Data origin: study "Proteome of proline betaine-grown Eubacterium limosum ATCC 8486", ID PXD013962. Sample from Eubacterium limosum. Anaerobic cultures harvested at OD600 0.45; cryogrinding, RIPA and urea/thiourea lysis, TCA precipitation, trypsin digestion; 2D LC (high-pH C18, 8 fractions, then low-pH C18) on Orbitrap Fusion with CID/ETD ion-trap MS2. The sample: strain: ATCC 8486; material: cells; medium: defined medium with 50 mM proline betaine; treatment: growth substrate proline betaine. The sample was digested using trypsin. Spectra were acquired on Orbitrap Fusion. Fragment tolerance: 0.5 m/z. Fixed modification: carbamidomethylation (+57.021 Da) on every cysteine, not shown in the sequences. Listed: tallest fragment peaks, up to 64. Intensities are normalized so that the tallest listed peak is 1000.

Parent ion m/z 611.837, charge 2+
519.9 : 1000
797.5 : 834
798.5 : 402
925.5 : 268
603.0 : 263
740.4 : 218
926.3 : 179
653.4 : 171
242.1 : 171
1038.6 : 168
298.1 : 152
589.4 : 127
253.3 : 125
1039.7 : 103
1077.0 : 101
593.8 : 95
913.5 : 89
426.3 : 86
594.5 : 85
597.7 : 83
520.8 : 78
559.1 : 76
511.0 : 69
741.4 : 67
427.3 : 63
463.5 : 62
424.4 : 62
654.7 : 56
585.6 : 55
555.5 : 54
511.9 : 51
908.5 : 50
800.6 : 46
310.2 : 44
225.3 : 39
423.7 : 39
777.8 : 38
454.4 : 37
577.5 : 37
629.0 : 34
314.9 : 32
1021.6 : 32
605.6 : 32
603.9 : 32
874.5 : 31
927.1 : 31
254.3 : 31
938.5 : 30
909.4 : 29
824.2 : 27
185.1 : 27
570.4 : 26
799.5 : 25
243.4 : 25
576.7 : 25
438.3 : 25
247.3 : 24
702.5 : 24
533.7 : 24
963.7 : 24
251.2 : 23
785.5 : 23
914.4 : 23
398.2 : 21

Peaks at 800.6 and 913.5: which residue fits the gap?
Here the gap is 112.9, a match for leucine or isoleucine (L/I) with its residue mass of 113.1.

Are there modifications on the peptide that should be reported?
The answer is no.

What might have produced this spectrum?
IALQGSTEIYK
Assignment confidence: 99%

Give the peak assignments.
| m/z | ion |
|---|---|
| 185.1 | b2 |
| 298.1 | b3 |
| 310.2 | y2 |
| 426.3 | b4 |
| 519.9 | y9²⁺ |
| 570.4 | b6 |
| 603.0 | prec-H2O²⁺ |
| 653.4 | y5 or b7-H2O |
| 740.4 | y6 |
| 741.4 | y6 13C |
| 797.5 | y7 |
| 798.5 | y7 13C |
| 800.6 | b8 |
| 908.5 | y8-NH3 |
| 909.4 | y8-NH3 13C |
| 913.5 | b9 |
| 914.4 | b9 13C |
| 925.5 | y8 |
| 1021.6 | y9-NH3 |
| 1038.6 | y9 |
| 1039.7 | y9 13C |

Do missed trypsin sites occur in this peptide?
None present.